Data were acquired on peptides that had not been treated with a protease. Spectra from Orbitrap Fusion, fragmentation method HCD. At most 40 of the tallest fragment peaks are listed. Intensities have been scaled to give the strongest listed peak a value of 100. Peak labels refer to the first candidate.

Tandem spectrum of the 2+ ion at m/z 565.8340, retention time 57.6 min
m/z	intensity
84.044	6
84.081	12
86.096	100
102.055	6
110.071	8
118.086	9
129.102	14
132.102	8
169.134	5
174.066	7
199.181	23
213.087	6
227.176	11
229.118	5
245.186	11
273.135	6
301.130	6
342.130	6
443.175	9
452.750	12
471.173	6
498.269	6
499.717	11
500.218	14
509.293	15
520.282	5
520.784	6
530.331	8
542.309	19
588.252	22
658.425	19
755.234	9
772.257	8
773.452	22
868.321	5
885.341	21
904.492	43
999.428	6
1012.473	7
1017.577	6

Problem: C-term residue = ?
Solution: Leucine or isoleucine, written L/I.

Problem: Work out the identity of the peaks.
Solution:
132.102,y1
245.186,y2
530.331,y4
658.425,y5
773.452,y6
904.492,y7
452.750,y7(2+)
1017.577,y8
509.293,y8(2+)
227.176,b2
199.181,a2
84.044,Imm-E-18
84.081,Imm-K-17
86.096,Imm-L/I
102.055,Imm-E

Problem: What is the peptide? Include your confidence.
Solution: ILMDKERLL 0.99

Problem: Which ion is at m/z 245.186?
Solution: m/z 245.186 represents y2, namely the last 2 residues (LL), charge 1+.

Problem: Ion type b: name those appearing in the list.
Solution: b2.

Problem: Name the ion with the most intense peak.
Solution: The ion Imm-L/I accounts for m/z 86.096: the immonium ion of leucine or isoleucine.

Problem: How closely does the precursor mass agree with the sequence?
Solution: +0.5 ppm, based on a calculated m/z of 565.8337.